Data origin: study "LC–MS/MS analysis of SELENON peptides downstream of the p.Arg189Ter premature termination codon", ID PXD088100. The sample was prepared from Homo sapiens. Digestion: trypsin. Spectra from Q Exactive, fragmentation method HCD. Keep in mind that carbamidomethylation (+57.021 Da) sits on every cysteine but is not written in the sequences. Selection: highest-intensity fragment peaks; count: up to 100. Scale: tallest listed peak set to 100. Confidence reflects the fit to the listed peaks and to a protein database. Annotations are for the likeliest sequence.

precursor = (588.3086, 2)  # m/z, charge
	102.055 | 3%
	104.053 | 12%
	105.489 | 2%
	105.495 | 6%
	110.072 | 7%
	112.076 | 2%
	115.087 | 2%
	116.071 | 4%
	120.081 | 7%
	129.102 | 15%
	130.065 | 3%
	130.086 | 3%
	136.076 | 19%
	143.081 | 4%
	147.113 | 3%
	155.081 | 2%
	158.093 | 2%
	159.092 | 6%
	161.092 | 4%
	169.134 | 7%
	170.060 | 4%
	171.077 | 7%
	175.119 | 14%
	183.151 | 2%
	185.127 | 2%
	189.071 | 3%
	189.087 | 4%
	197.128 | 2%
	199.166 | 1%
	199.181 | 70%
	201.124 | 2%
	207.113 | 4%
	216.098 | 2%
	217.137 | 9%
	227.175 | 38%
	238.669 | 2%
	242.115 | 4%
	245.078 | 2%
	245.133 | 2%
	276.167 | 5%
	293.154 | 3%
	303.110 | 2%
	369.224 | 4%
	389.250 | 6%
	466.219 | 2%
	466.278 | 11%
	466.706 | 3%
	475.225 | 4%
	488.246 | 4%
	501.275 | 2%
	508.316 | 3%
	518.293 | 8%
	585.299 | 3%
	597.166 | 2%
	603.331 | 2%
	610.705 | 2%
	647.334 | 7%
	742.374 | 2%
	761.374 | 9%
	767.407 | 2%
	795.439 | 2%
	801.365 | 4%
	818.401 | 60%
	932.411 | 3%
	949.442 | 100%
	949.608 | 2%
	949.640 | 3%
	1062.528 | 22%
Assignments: 102.055 Imm-E; 104.053 Imm-M; 158.093 y1-NH3; 175.119 y1; 189.071 int. MG; 199.181 a2; 217.137 int. LM-CO; 227.175 b2; 245.133 int. LM; 276.167 y2; 303.110 int. MGN; 389.250 y3; 466.219 y8-H2O 2+; 466.706 y8-NH3 2+; 475.225 y8 2+; 518.293 y4; 647.334 y5; 761.374 y6; 818.401 y7; 932.411 y8-NH3; 949.442 y8; 1062.528 y9
Possible identities:
1. ILMGNEELTR	0.99
Calculated mass: 1174.6016 Da; Bond coverage: 9 of 9; Source protein: THO complex subunit 1 (THOC1, Q96FV9); Protein's organism: Homo sapiens; Neutral mass: 1174.603 Da